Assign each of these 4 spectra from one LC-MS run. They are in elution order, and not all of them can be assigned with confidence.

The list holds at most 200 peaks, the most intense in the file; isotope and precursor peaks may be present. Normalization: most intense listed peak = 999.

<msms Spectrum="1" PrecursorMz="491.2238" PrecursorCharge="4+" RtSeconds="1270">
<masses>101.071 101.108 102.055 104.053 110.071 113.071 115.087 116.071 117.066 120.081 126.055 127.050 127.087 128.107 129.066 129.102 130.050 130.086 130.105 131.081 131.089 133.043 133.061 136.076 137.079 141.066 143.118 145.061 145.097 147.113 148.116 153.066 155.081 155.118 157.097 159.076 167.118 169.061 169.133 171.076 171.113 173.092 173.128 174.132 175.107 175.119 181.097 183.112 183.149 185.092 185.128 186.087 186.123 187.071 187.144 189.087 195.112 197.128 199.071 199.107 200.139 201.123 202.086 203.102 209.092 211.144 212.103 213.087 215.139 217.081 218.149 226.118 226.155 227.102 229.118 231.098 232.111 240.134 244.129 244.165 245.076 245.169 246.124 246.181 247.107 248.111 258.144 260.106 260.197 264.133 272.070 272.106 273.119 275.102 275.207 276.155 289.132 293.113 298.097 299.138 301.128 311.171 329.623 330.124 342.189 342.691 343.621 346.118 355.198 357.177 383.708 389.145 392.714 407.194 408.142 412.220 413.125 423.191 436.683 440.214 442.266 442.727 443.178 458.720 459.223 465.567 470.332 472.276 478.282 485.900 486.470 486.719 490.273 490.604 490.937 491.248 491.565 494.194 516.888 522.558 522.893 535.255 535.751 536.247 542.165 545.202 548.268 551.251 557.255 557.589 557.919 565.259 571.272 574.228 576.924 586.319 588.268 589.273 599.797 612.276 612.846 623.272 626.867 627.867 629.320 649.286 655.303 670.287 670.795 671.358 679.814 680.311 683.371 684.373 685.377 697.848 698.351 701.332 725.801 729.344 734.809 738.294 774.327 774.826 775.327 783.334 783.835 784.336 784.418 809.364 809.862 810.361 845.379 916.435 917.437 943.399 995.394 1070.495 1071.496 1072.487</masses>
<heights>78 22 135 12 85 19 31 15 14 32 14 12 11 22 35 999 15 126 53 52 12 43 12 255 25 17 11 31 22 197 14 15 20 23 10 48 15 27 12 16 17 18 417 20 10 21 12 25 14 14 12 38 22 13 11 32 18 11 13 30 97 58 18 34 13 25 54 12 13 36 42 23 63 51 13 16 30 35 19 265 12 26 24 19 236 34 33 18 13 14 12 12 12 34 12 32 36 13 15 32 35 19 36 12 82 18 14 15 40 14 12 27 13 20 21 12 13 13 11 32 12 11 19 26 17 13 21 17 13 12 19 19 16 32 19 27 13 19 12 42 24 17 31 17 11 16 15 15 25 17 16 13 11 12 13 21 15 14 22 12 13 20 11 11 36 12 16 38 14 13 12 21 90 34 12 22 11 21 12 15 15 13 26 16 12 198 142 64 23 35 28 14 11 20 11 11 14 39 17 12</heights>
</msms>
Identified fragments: 147.11 y1 +K, 244.17 y2 +P, 472.28 y4 +VE, 586.32 y5 +N, 683.37 y6 +P, 342.19 y6²⁺, 784.42 y7 +T, 392.71 y7²⁺, 629.32 y11²⁺, 697.85 y12²⁺ +H, 465.57 y12³⁺, 557.26 y14³⁺ +DC[Carbamidomethyl], 129.10 y1-H2O, 130.09 y1-NH3, 226.16 y2-H2O, 355.20 y3-H2O, 383.71 y7-H2O²⁺, 275.10 b2-NH3, 389.15 b3-H2O, 343.62 b5-H2O²⁺, 408.14 b6-H2O²⁺, 101.07 a1, 264.13 a2, 486.47 parent-H2O⁴⁺, 486.72 parent-NH3⁴⁺, 311.17 PNV internal, 412.22 TPNV internal, 413.13 DC[Carbamidomethyl]H internal, 440.21 PNVE internal, 542.17 DC[Carbamidomethyl]HE internal, 101.11 Imm-K, 102.06 Imm-E, 110.07 Imm-H, 133.04 Imm-C(cam), 136.08 Imm-Y, 130.11 y1-H2O isotope, 131.09 y1-NH3 isotope, 137.08 Imm-Y isotope, 148.12 y1 isotope, 245.17 y2 isotope, 342.69 y6²⁺ isotope, 557.59 y14³⁺ isotope, 557.92 y14³⁺ 2nd isotope, 684.37 y6 isotope, 685.38 y6 2nd isotope, 698.35 y12²⁺ isotope
Matches:
1. QYDC[Carbamidomethyl]HESEKTPNVEPK picked at isotope +1 90%
Modified residues: carbamidomethylation on C4; Formula: C82H125N23O31S
Likely also present: SLAKPETDKEQDSEMEK (4+, m/z 491.98): 201.12 b2, 276.16 y2, 407.19 y3, 623.27 y5, 738.29 y6, 995.39 y8

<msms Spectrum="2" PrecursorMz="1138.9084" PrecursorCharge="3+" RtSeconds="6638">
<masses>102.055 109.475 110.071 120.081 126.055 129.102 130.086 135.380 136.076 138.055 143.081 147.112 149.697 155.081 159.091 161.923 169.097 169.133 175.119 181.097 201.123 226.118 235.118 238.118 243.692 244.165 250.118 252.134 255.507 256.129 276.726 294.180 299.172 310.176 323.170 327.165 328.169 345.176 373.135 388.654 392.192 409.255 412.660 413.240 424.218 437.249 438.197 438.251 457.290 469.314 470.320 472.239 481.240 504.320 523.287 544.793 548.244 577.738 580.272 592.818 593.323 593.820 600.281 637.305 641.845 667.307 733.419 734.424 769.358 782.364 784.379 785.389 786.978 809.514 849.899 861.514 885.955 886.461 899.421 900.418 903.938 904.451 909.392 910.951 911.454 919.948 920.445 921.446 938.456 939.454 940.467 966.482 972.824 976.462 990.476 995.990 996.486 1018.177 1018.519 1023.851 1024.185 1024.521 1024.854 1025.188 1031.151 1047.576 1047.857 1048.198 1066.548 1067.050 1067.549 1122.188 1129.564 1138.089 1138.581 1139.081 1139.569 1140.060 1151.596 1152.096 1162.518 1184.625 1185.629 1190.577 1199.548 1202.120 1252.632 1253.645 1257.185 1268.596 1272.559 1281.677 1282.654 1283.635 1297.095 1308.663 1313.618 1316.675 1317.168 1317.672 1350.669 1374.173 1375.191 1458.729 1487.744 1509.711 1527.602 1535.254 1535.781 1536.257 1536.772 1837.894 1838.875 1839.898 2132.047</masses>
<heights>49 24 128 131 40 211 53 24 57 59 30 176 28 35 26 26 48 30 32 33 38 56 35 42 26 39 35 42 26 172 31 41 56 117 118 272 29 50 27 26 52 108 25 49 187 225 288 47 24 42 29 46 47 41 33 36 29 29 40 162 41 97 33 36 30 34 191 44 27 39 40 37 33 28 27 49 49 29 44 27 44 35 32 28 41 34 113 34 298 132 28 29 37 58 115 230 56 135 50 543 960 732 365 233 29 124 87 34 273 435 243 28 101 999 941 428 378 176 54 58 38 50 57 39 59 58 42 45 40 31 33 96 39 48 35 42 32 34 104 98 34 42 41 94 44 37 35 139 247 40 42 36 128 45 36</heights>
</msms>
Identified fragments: 147.11 y1 +K, 310.18 y2 +Y, 424.22 y3 +N, 523.29 y4 +V, 733.42 y6 +PI, 861.51 y7 +K, 1047.58 y9 +GE, 1281.68 y11 +SF, 910.95 y16²⁺, 1066.55 y19²⁺ +PTI, 1151.60 y21²⁺ +GI, 1202.12 y22²⁺ +T, 1252.63 y23²⁺ +T, 1316.68 y24²⁺ +Q, 1374.17 y25²⁺ +D, 1535.25 y29²⁺, 345.18 b4, 782.36 b9, 129.10 y1-H2O, 130.09 y1-NH3, 169.10 b2-H2O, 256.13 b3-H2O, 327.17 b4-H2O, 481.24 b6-H2O, 226.12 APG internal, 252.13 PGP internal, 323.17 APGP internal, 413.24 PTIT internal, 438.20 PGPAD internal, 102.06 Imm-E, 120.08 Imm-F, 136.08 Imm-Y, 328.17 b4-H2O isotope, 734.42 y6 isotope, 911.45 y16²⁺ isotope, 1067.05 y19²⁺ isotope, 1067.55 y19²⁺ 2nd isotope, 1152.10 y21²⁺ isotope, 1317.17 y24²⁺ isotope, 1317.67 y24²⁺ 2nd isotope
Matches:
1. VSSAPGPADQTTGIPTITSTSYSFGEKPIVNYK picked at isotope +1 75%
2. VSSAPGPADQ[Deamidated]TTGIPTITSTSYSFGEKPIVNYK 15%

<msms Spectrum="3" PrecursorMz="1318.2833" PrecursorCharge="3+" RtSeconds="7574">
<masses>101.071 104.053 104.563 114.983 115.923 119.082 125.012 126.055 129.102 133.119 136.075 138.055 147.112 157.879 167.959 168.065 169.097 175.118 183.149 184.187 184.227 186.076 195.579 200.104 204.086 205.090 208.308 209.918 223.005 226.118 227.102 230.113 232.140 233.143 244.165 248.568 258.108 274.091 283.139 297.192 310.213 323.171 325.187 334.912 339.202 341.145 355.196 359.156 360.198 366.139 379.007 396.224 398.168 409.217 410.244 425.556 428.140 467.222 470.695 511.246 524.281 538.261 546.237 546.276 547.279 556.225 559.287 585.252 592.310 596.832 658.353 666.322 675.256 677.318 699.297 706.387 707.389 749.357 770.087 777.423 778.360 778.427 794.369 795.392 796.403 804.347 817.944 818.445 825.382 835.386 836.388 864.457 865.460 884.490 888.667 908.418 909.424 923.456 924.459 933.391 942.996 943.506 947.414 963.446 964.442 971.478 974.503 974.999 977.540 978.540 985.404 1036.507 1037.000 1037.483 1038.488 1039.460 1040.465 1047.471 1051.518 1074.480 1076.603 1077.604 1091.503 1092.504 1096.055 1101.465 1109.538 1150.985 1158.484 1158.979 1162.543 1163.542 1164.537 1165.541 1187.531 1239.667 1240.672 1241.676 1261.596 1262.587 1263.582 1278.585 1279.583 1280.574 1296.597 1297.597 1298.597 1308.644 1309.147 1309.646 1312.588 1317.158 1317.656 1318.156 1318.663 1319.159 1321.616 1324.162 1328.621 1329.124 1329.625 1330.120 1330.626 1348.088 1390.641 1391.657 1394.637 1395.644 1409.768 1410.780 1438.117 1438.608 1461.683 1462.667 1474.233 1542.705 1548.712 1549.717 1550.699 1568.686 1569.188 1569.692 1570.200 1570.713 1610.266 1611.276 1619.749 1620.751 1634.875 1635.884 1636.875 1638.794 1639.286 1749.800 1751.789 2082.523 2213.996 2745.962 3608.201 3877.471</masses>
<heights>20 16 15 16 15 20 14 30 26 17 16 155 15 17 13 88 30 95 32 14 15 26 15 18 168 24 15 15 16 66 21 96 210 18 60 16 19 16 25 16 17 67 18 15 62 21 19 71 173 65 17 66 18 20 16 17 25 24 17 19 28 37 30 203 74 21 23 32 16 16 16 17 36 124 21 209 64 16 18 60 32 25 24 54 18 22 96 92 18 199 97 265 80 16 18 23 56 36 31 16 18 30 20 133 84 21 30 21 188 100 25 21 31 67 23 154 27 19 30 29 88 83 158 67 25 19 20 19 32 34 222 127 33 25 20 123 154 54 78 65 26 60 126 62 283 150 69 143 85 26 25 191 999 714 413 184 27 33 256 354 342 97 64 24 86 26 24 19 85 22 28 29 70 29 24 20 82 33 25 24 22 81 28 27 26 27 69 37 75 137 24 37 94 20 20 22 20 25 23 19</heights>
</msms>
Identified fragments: 175.12 y1 +R, 232.14 y2 +G, 360.20 y3 +Q, 546.28 y4 +W, 677.32 y5 +M, 778.36 y6 +T, 835.39 y7 +G, 963.45 y8 +Q, 1091.50 y9 +Q, 1162.54 y10 +A, 1261.60 y11 +V, 1390.64 y12 +E, 1461.68 y13 +A, 1548.71 y14 +S, 1619.75 y15 +A, 1036.51 y20²⁺, 1328.62 y25²⁺, 355.20 b4, 795.39 b9, 923.46 b10 +Q, 1051.52 b11 +Q, 1296.60 b13 +NM, 1749.80 b17, 1074.48 y9-NH3, 169.10 b2-H2O, 592.31 b7-H2O, 1278.59 b13-H2O, 1279.58 b13-NH3, 200.10 AQ internal, 226.12 PQ internal, 230.11 ASA internal, 323.17 PPQ internal, 325.19 GGPI internal, 339.20 PIQ internal, 359.16 ASAE internal, 396.22 GPIQ internal, 467.22 PPGTN internal, 538.26 PPGTNA internal, 585.25 PPQMM internal, 101.07 Imm-Q, 104.05 Imm-M, 233.14 y2 isotope, 547.28 y4 isotope, 836.39 y7 isotope, 924.46 b10 isotope, 964.44 y8 isotope, 1037.00 y20²⁺ isotope, 1092.50 y9 isotope, 1163.54 y10 isotope, 1164.54 y10 2nd isotope, 1165.54 y10 3rd isotope, 1297.60 b13 isotope, 1298.60 b13 2nd isotope, 1329.12 y25²⁺ isotope, 1329.63 y25²⁺ 2nd isotope, 1330.12 y25²⁺ 3rd isotope, 1549.72 y14 isotope, 1620.75 y15 isotope
Matches:
1. VSAPPGTNAQQNMPPQMMGGPIQASAEVAQQGTMWQGR picked at isotope +1 90%
Modified residues: none; Formula: C165H263N51O54S4

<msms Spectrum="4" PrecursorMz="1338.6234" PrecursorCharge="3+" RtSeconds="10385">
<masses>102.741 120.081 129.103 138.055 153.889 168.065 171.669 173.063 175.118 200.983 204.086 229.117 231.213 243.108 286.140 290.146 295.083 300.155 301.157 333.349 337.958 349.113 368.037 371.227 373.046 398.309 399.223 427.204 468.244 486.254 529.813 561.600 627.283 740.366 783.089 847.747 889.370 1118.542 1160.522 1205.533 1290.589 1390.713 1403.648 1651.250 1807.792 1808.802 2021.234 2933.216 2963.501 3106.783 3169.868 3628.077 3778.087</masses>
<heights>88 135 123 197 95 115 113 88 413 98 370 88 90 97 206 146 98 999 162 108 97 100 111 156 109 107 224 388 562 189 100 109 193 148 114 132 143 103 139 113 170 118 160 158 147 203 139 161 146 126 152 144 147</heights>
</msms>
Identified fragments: 175.12 y1 +R, 290.15 y2 +D, 427.20 y3 +H, 627.28 y5 +EA, 740.37 y6 +L, 1160.52 y9 +EQY, 1403.65 y23²⁺, 300.16 b3 +LGE, 399.22 b4 +V, 486.25 b5 +S, 468.24 b5-H2O, 371.23 a4, 229.12 EV internal, 286.14 GEV internal, 120.08 Imm-F, 301.16 b3 isotope
Matches:
1. LGEVSVESENYVQAVEEFQSC[Carbamidomethyl]LNLQEQYLEAHDR picked at isotope +1 85%
2. anything else 15%
Modified residues: carbamidomethylation on C21; Formula: C172H262N46O63S

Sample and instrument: Source species: Homo sapiens. Recorded for this sample: method: strong cation exchange fractionation; extract: strong cation exchange peptide fraction; fraction: SCX fraction 4. Cleavage enzyme: trypsin. These are HCD spectra.